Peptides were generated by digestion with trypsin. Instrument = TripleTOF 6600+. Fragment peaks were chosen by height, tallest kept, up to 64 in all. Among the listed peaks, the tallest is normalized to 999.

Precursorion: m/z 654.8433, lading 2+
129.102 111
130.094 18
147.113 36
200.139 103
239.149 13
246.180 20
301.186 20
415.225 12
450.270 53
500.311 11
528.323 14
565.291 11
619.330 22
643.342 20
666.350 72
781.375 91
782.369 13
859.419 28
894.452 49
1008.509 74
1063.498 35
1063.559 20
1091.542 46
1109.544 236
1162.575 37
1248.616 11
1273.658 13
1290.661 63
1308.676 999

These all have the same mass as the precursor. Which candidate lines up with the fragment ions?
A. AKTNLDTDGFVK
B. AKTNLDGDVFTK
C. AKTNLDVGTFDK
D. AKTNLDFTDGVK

Option A.

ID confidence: secure, 99%
Peak identities:
m/z 147.113: y1
m/z 246.180: y2
m/z 450.270: y4
m/z 565.291: y5
m/z 666.350: y6
m/z 781.375: y7
m/z 894.452: y8
m/z 1008.509: y9
m/z 1109.544: y10
m/z 619.330: y11 2+
m/z 200.139: b2
m/z 301.186: b3
m/z 415.225: b4
m/z 528.323: b5
m/z 643.342: b6
m/z 859.419: b8
m/z 1063.498: b10
m/z 1162.575: b11
m/z 129.102: y1-H2O
m/z 1091.542: y10-H2O
m/z 1308.676: precursor